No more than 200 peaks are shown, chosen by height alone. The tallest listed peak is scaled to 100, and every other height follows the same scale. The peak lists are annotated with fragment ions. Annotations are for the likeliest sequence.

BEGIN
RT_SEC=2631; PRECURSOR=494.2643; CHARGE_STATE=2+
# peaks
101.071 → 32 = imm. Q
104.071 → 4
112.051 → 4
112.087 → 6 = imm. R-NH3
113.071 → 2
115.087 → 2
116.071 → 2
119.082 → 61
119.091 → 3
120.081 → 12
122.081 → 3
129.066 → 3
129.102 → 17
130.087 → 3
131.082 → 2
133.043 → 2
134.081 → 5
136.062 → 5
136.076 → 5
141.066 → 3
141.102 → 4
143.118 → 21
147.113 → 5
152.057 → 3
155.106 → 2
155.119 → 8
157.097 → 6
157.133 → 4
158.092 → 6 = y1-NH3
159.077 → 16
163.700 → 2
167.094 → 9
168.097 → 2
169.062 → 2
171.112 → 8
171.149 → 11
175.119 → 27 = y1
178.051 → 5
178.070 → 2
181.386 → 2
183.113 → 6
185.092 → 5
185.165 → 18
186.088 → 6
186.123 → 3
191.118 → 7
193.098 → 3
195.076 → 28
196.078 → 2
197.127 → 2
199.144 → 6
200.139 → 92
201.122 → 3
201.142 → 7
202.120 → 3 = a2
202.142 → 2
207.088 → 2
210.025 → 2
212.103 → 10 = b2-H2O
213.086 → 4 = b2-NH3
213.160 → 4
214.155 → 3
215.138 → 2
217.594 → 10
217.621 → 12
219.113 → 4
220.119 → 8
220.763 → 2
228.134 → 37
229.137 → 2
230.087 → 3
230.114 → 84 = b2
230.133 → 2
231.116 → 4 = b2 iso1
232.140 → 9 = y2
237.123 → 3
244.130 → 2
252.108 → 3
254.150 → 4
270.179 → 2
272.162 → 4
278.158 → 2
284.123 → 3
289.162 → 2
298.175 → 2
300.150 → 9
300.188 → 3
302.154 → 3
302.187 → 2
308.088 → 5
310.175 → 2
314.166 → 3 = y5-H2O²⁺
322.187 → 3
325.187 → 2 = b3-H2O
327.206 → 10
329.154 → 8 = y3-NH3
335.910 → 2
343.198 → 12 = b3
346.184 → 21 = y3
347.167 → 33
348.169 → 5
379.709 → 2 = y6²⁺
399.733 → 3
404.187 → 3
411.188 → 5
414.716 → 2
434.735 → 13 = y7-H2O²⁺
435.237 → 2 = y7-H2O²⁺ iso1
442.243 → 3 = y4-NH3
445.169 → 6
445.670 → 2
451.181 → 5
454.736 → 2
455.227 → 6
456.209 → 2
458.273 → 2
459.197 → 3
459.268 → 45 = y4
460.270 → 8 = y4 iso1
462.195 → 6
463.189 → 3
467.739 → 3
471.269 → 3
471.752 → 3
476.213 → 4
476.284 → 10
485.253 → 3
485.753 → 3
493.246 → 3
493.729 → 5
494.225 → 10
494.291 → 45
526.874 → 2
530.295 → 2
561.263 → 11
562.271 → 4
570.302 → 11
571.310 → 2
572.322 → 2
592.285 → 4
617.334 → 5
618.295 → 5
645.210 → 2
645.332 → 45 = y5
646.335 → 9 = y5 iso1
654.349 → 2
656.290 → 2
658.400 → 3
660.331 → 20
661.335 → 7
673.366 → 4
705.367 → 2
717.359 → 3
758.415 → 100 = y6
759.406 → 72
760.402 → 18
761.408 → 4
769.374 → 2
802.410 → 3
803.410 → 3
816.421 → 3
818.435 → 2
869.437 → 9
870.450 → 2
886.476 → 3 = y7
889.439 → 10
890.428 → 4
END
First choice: TQLE(cam)INGR
Confidence: highly likely
Runners-up: nothing close
Theoretical neutral mass: 986.5145 Da
Mass error: -0.5 ppm
Intensity explained: 31%
Cleavages seen: 7 of 7
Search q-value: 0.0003

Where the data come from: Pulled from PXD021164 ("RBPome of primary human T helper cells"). The specimen is from Homo sapiens. The study maps RNA-binding proteins (the RBPome) of primary T helper cells by UV crosslinking followed by oligo-dT RNA interactome capture and orthogonal organic phase separation. This human RNA interactome capture subset compares UV-crosslinked with non-crosslinked CD4+ T cell blasts cultured under TH0 conditions from separate donors, plus one induced regulatory T cell sample. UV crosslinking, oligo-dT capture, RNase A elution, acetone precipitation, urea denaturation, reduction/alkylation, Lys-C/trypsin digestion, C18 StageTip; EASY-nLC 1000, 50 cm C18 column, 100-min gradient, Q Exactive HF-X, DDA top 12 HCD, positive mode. Conditions of this sample: material: CD4+ T helper cells (TH0 culture); treatment: UV crosslinking; extract: oligo-dT RNA interactome capture eluate, RNase treated. Enzyme: trypsin. The peptide ions were fragmented by HCD.